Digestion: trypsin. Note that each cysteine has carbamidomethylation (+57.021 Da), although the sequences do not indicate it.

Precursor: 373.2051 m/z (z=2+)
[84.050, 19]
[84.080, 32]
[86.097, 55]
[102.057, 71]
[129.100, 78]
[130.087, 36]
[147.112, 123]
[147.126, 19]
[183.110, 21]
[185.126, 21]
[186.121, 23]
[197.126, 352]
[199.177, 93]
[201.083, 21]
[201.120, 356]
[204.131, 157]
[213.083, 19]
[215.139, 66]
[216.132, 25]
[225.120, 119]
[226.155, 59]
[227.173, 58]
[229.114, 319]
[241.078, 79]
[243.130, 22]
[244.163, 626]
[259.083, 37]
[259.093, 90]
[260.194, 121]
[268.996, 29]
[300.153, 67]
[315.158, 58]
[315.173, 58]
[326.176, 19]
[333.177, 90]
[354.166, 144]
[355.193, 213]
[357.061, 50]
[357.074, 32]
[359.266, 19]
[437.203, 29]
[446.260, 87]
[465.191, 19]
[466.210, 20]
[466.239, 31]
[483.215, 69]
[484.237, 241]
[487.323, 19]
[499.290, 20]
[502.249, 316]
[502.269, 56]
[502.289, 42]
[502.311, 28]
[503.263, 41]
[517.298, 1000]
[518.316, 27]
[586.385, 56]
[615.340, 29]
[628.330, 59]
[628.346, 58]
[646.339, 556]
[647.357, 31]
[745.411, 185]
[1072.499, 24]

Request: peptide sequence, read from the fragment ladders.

Precursor (2+) at m/z 373.2051: neutral mass 744.396 Da.

In the y series, reading runs from the C-terminus and begins at water plus a proton (19.018):
y1 147.112: +128.094 = K
y2 204.131: +57.019 = G
y3 333.177: +129.046 = E
y4 446.260: +113.083 = L/I
y5 517.298: +71.038 = A
y6 646.339: +129.041 = E
Last y ion to whole peptide (MH+): 99.06 = V

This spectrum was matched to VEALEGK, which has a computed mass of 744.402 Da. Telling L from I takes more than these masses.

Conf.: very high
Annotation:
ion	m/z
y1+	147.112
y2+	204.131
y3+	333.177
y4+	446.260
y5+	517.298
y6+	646.339
b3+	300.153
y1-H2O+	129.100
y1-NH3+	130.087
y5-H2O+	499.290
y6-H2O+	628.330
y6-NH3++	315.158
a2+	201.120
prec+	745.411
imm(K-NH3)	84.080
imm(L/I)	86.097